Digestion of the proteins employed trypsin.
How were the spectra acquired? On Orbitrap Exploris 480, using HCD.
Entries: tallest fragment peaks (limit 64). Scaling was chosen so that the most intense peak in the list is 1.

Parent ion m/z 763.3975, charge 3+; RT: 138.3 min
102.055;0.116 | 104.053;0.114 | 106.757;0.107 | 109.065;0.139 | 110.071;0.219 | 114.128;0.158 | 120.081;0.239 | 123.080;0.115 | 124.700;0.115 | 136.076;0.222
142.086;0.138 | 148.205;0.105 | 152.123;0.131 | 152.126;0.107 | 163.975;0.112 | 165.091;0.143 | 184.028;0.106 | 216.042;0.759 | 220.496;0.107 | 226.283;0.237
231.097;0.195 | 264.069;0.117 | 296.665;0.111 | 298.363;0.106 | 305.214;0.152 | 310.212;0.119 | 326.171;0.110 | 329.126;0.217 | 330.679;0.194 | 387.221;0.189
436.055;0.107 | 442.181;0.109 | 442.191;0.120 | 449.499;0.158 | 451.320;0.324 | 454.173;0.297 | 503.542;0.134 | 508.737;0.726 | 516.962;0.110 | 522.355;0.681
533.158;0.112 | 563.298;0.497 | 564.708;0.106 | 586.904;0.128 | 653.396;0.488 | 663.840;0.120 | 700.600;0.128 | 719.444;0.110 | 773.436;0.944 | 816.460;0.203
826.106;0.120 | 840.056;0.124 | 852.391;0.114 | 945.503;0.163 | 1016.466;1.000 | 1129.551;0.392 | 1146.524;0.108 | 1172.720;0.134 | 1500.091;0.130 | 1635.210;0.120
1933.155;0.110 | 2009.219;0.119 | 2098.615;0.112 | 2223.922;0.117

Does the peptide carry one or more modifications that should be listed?
Yes, a TMTpro tag on the N-terminus, phosphorylation on Y5 and a TMTpro tag on K13.

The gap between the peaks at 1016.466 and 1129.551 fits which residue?
Gap 113.085: leucine or isoleucine (L/I), residue mass 113.084.

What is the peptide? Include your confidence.
(+304.21)-EEPIY(+79.97)IITEYMAK(+304.21) (prob. 99%)

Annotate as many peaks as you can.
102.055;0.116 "immonium E" | 104.053;0.114 "immonium M" | 106.757;0.107 "n/a" | 109.065;0.139 "n/a" | 110.071;0.219 "n/a" | 114.128;0.158 "n/a" | 120.081;0.239 "n/a" | 123.080;0.115 "n/a" | 124.700;0.115 "n/a" | 136.076;0.222 "immonium Y"
142.086;0.138 "n/a" | 148.205;0.105 "n/a" | 152.123;0.131 "n/a" | 152.126;0.107 "n/a" | 163.975;0.112 "n/a" | 165.091;0.143 "n/a" | 184.028;0.106 "n/a" | 216.042;0.759 "immonium Y(ph)" | 220.496;0.107 "n/a" | 226.283;0.237 "n/a"
231.097;0.195 "n/a" | 264.069;0.117 "n/a" | 296.665;0.111 "n/a" | 298.363;0.106 "n/a" | 305.214;0.152 "whole tag" | 310.212;0.119 "n/a" | 326.171;0.110 "n/a" | 329.126;0.217 "n/a" | 330.679;0.194 "n/a" | 387.221;0.189 "n/a"
436.055;0.107 "n/a" | 442.181;0.109 "n/a" | 442.191;0.120 "n/a" | 449.499;0.158 "n/a" | 451.320;0.324 "y1" | 454.173;0.297 "internal PIY(+79.97)" | 503.542;0.134 "n/a" | 508.737;0.726 "n/a" | 516.962;0.110 "n/a" | 522.355;0.681 "y2"
533.158;0.112 "n/a" | 563.298;0.497 "b2" | 564.708;0.106 "n/a" | 586.904;0.128 "n/a" | 653.396;0.488 "y3" | 663.840;0.120 "n/a" | 700.600;0.128 "n/a" | 719.444;0.110 "n/a" | 773.436;0.944 "b4" | 816.460;0.203 "y4"
826.106;0.120 "n/a" | 840.056;0.124 "n/a" | 852.391;0.114 "n/a" | 945.503;0.163 "y5" | 1016.466;1.000 "b5" | 1129.551;0.392 "b6" | 1146.524;0.108 "n/a" | 1172.720;0.134 "n/a" | 1500.091;0.130 "n/a" | 1635.210;0.120 "n/a"
1933.155;0.110 "n/a" | 2009.219;0.119 "n/a" | 2098.615;0.112 "n/a" | 2223.922;0.117 "n/a"

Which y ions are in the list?
y1, y2, y3, y4 and y5.

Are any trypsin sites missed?
None present.

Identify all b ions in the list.
b2, b4, b5 and b6.